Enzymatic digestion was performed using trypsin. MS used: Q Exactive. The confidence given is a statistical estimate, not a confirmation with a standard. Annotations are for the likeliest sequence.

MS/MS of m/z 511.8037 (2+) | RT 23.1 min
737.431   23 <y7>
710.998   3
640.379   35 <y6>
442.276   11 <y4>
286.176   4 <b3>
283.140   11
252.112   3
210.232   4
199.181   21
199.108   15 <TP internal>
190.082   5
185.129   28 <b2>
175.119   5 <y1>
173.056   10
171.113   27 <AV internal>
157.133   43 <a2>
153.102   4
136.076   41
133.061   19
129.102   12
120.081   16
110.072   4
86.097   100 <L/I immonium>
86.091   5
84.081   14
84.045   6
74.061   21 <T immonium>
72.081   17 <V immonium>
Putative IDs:
  AITPPTPAVR (prob. 0.99)
Error: +0.8 ppm; Matched intensity: 65%; Bonds covered: 5 of 9; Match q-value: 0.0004